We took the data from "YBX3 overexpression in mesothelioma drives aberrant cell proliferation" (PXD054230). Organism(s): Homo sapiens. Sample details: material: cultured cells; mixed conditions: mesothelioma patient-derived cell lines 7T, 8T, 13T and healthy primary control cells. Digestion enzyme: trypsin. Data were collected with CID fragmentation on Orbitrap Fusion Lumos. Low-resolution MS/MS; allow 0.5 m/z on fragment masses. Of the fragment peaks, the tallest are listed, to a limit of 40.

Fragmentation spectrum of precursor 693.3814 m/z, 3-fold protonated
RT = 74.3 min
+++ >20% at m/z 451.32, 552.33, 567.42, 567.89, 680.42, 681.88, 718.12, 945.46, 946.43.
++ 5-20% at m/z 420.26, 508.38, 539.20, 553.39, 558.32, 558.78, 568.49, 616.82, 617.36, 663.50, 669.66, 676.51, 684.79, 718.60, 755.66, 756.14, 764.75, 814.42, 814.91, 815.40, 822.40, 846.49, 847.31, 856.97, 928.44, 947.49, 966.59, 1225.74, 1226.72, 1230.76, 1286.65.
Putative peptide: QFASQANVVGPWIQTK(+304.21) (90%)
Mods: a TMTpro tag on K16 | Molecular formula: C89[13C]7H149N23[15N]2O26 | Calculated monoisotopic mass: 2077.1281 Da | Error: -2.8 ppm | Intensity explained: 33% | Bonds covered: 6 of 15 | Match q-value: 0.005 | From protein: Alpha-actinin-4 (ACTN4, O43707) | Organism: Homo sapiens | Order not shown by the fragments: Q1-V8, P11-I13
Ion assignments:
ion	m/z
y1	451.32
y6^2	539.20
y2	552.33
y7^2	567.42
y8^2	617.36
y3-NH3	663.50
y3	680.42
b8	846.49
b9-NH3	928.44
b9	945.46
y15-H2O^2	966.59